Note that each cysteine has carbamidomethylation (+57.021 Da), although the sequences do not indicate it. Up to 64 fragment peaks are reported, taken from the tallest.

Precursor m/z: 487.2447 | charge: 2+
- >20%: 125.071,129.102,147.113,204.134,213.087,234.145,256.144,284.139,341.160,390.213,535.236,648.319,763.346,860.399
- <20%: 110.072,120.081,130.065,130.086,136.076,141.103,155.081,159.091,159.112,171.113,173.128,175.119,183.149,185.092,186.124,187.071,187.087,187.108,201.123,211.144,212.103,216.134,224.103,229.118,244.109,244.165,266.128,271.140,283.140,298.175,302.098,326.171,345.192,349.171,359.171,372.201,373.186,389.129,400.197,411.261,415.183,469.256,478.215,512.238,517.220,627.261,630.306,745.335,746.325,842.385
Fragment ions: 147.113 is y_1; 234.145 is y_2; 349.171 is y_3; 478.215 is y_4; 535.236 is y_5; 648.319 is y_6; 763.346 is y_7; 860.399 is y_8; 211.144 is b_2; 326.171 is b_3; 129.102 is y_1-H2O; 130.086 is y_1-NH3; 216.134 is y_2-H2O; 517.220 is y_5-H2O; 630.306 is y_6-H2O; 745.335 is y_7-H2O; 746.325 is y_7-NH3; 842.385 is y_8-H2O; 183.149 is a_2; 298.175 is a_3; 302.098 is int GED; 389.129 is int GEDS; 415.183 is int DIGE; 512.238 is int PDIGE; 627.261 is int PDIGED
Proposed sequence: LPDIGEDSK
How sure: near certain
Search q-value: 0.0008; Protein match: NADH dehydrogenase [ubiquinone] 1 beta subcomplex subunit 8, mitochondrial (LOC118262902, A0A2H1W0K5); Species: Spodoptera frugiperda; Order not shown by the fragments: none

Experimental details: Species listed for the study: Spodoptera frugiperda and Trichoplusia ni. Experimental condition: strain: Sf21; material: cells; extract: tryptic peptides, high pH reversed-phase prefractionated; method: MaxQuant Andromeda peak list, HCD FTMS. The digesting enzyme was trypsin. These are deconvoluted peaks, so an ion of higher charge, the precursor included, can appear at its 1+ m/z.